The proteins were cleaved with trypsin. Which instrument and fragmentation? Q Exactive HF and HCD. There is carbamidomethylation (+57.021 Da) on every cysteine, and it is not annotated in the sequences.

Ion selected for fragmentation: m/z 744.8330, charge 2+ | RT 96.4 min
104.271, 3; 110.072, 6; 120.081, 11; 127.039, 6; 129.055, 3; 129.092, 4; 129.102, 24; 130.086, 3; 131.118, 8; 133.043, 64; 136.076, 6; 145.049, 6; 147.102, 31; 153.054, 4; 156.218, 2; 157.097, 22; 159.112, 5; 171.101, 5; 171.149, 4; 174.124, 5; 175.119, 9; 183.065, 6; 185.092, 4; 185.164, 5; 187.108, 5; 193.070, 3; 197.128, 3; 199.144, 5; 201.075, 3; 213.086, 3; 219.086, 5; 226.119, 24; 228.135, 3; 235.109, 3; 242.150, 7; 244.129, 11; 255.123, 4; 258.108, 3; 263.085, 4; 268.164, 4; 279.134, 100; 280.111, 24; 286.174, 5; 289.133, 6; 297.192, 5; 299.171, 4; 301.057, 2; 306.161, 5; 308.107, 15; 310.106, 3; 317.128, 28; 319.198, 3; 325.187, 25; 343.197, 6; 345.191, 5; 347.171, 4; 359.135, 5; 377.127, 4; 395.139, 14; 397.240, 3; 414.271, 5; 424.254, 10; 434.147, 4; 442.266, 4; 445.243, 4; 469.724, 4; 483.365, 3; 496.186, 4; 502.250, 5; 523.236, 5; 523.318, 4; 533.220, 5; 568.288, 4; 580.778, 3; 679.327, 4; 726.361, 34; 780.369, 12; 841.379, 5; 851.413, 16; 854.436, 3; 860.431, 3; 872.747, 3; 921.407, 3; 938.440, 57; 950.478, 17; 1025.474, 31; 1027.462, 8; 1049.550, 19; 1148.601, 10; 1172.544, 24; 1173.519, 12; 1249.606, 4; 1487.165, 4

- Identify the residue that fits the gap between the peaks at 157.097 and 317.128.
  The gap equals 160.031 and corresponds to cysteine (C) with carbamidomethylation, which has a residue mass of 160.031.

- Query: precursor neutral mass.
  By the relation M = (m/z − 1.00728) × 2, M is 1487.651 Da.

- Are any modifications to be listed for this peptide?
  No modification to report.

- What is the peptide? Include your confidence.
  GVCFSPDGTYVMR, very strong, 99%

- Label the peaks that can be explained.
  {"immonium F": 120.08, "a(2)": 129.10, "immonium C(cam)": 133.04, "immonium Y": 136.08, "b(2)": 157.10, "y(1)": 175.12, "a(3)": 289.13, "y(2)": 306.16, "b(3)": 317.13, "int(CFS-H2O)": 377.13, "int(CFS)": 395.14, "y(8)++": 469.72, "b(5)-H2O": 533.22, "y(4)": 568.29, "y(6)": 726.36, "y(7)": 841.38, "y(8)-NH3": 921.41, "y(8)": 938.44, "y(9)": 1025.47, "y(10)": 1172.54}